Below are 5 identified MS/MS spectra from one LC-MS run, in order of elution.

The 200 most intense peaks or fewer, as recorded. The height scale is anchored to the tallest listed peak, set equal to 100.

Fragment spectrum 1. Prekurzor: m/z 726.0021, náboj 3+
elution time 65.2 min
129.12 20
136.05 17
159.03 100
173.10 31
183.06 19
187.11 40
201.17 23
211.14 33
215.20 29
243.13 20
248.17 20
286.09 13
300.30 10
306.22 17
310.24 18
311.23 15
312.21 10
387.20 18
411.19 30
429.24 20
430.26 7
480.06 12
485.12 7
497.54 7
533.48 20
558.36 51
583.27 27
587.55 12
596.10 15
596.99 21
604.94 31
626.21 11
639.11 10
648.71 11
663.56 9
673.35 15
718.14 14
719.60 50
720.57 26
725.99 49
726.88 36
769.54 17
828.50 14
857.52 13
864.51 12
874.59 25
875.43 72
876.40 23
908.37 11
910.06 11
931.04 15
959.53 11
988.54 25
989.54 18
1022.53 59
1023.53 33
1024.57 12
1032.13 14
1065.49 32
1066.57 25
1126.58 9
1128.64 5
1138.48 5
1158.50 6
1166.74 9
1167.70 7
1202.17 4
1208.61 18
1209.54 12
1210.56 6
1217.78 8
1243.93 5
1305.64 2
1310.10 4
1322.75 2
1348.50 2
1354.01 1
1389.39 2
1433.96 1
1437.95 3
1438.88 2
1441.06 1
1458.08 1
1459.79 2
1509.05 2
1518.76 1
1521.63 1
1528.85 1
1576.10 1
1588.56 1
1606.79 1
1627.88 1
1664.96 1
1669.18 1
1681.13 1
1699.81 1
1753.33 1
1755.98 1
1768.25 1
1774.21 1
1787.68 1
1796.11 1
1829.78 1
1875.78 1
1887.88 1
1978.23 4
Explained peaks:
y5 583.27
y8 +SSA 828.50
y9 +M 959.53
y14³⁺ 497.54
y16²⁺ +EE 874.59
y17²⁺ +L 931.04
y18²⁺ +D 988.54
y19²⁺ +S 1032.13
b2 +LS 201.17
b4 +DL 429.24
b4²⁺ 215.20
b5 +E 558.36
b11 1217.78
y1-H2O 129.12
b2-H2O 183.06
b4-H2O 411.19
a2 173.10
b4+i 430.26
Best candidate: LSDLEERTAAMMSSADSFSK
Certainty: 90%
Modifications: none; Share of listed intensity explained: 25%

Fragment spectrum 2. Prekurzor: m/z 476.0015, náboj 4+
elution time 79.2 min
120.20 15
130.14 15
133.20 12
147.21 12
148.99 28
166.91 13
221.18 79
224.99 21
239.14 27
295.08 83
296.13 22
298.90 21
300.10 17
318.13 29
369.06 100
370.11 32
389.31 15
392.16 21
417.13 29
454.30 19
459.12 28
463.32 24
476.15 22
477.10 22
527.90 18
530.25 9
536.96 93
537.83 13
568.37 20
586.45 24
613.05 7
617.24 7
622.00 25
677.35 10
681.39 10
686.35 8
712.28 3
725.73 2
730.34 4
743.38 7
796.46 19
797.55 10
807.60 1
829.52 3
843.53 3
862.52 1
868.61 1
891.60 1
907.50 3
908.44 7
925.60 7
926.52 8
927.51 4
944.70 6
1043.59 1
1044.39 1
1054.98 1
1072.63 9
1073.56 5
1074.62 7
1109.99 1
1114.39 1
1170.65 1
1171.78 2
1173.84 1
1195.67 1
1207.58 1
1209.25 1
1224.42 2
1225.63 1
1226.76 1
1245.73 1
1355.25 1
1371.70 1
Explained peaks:
y1 +K 147.21
y5 568.37
y6 +L 681.39
y7 +D 796.46
y8 +E 925.60
y8²⁺ 463.32
y9 +F 1072.63
y9²⁺ 536.96
y10 +V 1171.78
y10²⁺ 586.45
y11²⁺ +A 622.00
y12 +E 1371.70
y12²⁺ 686.35
y13²⁺ +I 743.38
b3 +ADM 318.13
b4 +V 417.13
b5 +I 530.25
b7 +EA 730.34
b8 +V 829.52
y1-NH3 130.14
y8-H2O 907.50
y8-NH3 908.44
y8-H2O²⁺ 454.30
y9-H2O²⁺ 527.90
y11-H2O²⁺ 613.05
y12-H2O²⁺ 677.35
b7-H2O 712.28
Imm-F 120.20
y7+i 797.55
y9+i 1073.56
Best candidate: ADMVIEAVFEDLGVKHK
Certainty: 99%
Modifications: none; Share of listed intensity explained: 42%

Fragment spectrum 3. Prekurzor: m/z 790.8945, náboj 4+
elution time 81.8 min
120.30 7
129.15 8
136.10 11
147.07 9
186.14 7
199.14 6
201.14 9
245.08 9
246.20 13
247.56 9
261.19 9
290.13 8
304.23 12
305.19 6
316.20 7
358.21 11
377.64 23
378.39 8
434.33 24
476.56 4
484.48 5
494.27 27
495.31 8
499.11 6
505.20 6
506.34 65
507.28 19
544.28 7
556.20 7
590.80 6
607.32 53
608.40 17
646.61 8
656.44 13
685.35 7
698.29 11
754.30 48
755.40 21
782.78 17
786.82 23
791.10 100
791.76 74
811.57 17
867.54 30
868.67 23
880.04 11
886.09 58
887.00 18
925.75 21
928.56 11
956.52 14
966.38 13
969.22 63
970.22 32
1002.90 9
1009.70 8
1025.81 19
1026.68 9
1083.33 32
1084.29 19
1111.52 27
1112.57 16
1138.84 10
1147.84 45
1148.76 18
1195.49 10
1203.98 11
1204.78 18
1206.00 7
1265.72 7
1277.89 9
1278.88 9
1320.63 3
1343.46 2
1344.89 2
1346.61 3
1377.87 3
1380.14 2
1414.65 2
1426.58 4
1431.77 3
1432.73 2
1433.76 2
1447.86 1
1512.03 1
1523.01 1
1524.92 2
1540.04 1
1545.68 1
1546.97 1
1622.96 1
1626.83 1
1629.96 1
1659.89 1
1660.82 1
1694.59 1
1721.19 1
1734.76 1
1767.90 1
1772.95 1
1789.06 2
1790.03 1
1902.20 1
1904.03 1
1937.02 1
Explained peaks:
y1 +K 147.07
y2 +V 246.20
y4 +PY 506.34
y8 956.52
y11 +HTA 1265.72
y16²⁺ 925.75
y17 +S 1937.02
y17²⁺ 969.22
y17³⁺ 646.61
y18²⁺ +I 1025.81
y19²⁺ +D 1083.33
y20²⁺ +E 1147.84
y21²⁺ +I 1203.98
y22²⁺ +F 1277.89
b4 494.27
b4²⁺ 247.56
b5 +I 607.32
b5²⁺ 304.23
b6 +F 754.30
b6²⁺ 377.64
b7 +I 867.54
b7²⁺ 434.33
b8²⁺ +E 499.11
b9 +D 1111.52
b9²⁺ 556.20
b11²⁺ +IS 656.44
b12 +D 1426.58
b15 +IVE 1767.90
b23³⁺ 886.09
y1-H2O 129.15
Imm-Y 136.10
b4+i 495.31
y4+i 507.28
b5+i 608.40
b6+i 755.40
b9+i 1112.57
Best candidate: HQNNIFIEDISDIVEKHTASTFDPYVK
Certainty: 99%
Modifications: none; Share of listed intensity explained: 55%

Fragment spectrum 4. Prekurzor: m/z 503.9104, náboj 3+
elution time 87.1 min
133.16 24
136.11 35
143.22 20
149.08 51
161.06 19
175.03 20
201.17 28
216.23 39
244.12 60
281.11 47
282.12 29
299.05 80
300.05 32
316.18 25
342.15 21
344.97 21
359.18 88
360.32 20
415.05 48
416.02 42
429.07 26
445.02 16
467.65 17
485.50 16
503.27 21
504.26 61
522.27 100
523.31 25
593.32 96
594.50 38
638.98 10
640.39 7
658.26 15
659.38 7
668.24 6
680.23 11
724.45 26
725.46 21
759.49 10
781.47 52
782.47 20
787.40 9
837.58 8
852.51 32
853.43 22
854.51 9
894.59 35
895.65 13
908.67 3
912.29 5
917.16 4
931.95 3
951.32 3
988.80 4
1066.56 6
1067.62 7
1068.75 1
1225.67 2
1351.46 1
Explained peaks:
y1 +R 175.03
y3 +AL 359.18
y4 +Y 522.27
y5 +A 593.32
y6 +M 724.45
y7 +G 781.47
y8 +A 852.51
y9 +V 951.32
y10 +D 1066.56
b2 +GW 244.12
b6 658.26
b9 +AGM 917.16
b13²⁺ 668.24
y3-NH3 342.15
b6-H2O 640.39
a2 216.23
Imm-Y 136.11
y3+i 360.32
y4+i 523.31
y5+i 594.50
y7+i 782.47
y8+i 853.43
Best candidate: GWAEDVAGMAYALR
Certainty: 99%
Modifications: none; Share of listed intensity explained: 48%

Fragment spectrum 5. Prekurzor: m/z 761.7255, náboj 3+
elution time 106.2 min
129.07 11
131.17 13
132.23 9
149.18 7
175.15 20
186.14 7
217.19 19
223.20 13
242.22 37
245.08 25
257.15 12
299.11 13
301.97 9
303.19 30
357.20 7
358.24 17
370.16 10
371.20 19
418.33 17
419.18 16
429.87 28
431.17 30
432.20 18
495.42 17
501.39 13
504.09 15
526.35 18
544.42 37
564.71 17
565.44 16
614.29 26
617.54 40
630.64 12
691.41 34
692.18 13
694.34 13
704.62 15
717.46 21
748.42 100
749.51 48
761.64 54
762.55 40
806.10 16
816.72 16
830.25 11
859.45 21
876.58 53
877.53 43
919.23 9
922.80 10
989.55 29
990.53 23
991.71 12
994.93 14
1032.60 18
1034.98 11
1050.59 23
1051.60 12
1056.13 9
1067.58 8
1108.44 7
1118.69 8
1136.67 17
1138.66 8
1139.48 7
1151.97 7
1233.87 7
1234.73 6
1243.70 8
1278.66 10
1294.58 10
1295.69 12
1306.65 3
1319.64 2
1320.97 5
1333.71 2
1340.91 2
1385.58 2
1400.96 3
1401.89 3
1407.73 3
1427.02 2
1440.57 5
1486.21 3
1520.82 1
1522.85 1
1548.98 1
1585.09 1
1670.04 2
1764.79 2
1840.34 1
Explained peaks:
y1 +R 175.15
y2 +Q 303.19
y3 +Q 431.17
y4 +L 544.42
y5 +F 691.41
y6 +G 748.42
y7 +Q 876.58
y8 +L 989.55
y8²⁺ 495.42
y9 +F 1136.67
y10 +P 1233.87
y10²⁺ 617.54
y11 +S 1320.97
y13 +SD 1522.85
y14 +F 1670.04
b2 +LQ 242.22
b3 +Q 370.16
b4 +M 501.39
b5 +L 614.29
b9 1050.59
b11 +PF 1294.58
b12 +L 1407.73
b12²⁺ 704.62
y7-NH3 859.45
y15-H2O 1764.79
b9-H2O 1032.60
b10-H2O²⁺ 565.44
y6+i 749.51
y8+i 990.53
b9+i 1051.60
y10+i 1234.73
Best candidate: LQQMLFSDSPFLQGFLQQR
Certainty: 99%
Modifications: none; Share of listed intensity explained: 49%

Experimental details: The sample derives from Mus musculus. The study maps proteins that bind the glutamate receptor delta-1 (GluD1) at developing synapses, to explain how it organises inhibitory synapses. GluD1 was immunoprecipitated from synaptic membrane fractions of postnatal day 15 mouse brains in three independent replicates, each compared with a control pull-down using total rabbit IgG. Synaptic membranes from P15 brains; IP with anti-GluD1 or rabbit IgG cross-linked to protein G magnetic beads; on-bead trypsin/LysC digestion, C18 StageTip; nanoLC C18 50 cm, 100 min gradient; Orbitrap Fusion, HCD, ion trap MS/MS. Recorded for this sample: strain: Swiss; material: brain synaptic membrane fraction; time: postnatal day 15; extract: immunoprecipitation, on-bead tryptic digest. Proteins were cut into peptides with trypsin. Instrument: Orbitrap Fusion Lumos; fragmentation: HCD. Low-resolution MS/MS; allow 0.5 m/z on fragment masses.